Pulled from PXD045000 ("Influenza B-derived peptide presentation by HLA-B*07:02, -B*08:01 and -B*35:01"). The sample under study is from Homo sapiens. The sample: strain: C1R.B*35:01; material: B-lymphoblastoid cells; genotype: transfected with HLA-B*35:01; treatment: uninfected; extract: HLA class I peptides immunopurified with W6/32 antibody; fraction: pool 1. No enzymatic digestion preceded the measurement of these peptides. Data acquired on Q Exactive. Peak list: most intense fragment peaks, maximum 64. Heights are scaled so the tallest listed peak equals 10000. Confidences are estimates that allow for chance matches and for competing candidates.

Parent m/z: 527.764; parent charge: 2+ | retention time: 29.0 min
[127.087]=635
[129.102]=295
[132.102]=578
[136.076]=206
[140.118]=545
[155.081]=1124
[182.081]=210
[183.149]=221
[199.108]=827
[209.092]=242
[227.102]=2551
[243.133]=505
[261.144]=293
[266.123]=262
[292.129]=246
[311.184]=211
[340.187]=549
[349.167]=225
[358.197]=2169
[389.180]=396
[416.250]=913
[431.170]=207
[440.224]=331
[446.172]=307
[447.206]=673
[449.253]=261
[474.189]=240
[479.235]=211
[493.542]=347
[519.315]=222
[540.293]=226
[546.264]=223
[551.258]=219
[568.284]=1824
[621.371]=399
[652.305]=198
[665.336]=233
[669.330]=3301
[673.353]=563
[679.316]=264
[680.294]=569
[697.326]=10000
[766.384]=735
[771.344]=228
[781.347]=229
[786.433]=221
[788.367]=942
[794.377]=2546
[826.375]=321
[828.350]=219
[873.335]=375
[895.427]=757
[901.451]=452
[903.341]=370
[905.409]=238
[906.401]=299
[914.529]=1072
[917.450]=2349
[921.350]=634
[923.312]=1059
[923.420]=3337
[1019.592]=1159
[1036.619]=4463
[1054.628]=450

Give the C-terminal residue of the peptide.
That is leucine or isoleucine (L/I).

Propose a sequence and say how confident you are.
GPREQEPEL, probability 99%

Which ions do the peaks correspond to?
132.102  y1
261.144  y2
358.197  y3
155.081  b2
311.184  b3
440.224  b4
568.284  b5
697.326  b6
349.167  b6^2+
794.377  b7
923.420  b8
243.133  y2-18
340.187  y3-18
551.258  b5-17
679.316  b6-18
680.294  b6-17
389.180  b7-17^2+
905.409  b8-18
906.401  b8-17
127.087  a2
669.330  a6
766.384  a7
895.427  a8
199.108  internal EP-28
209.092  internal EP-18
227.102  internal EP